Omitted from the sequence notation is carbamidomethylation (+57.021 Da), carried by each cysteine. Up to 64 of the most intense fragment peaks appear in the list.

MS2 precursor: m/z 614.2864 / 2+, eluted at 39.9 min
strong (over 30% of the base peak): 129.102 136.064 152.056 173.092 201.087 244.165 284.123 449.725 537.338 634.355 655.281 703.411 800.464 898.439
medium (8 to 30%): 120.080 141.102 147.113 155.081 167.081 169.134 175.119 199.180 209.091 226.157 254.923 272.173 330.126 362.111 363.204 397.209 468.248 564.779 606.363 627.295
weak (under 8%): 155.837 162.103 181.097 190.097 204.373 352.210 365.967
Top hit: AEEPPS(+79.97)PPVPK
ID confidence: 0.99
Protein's organism: Homo sapiens
Neutral mass: 1226.558 Da
Order taken from the database: A1-E2, P4-S6, P7-V9
Ion assignments:
129.102: y1-18
147.113: y1
173.092: a2
201.087: b2
226.157: y2-18
244.165: y2
330.126: b3
352.210: y7-98^2
362.111: int. PPS(+79.97)
449.725: y8^2
537.338: y5
606.363: y6-98
655.281: int. PPS(+79.97)PPV
703.411: y7-98
800.464: y8-98
898.439: y8

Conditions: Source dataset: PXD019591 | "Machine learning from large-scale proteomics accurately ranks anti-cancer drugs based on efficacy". Species of origin: Homo sapiens. The sample: material: cancer cell line. Cleaved with trypsin. Spectra from Q Exactive Plus.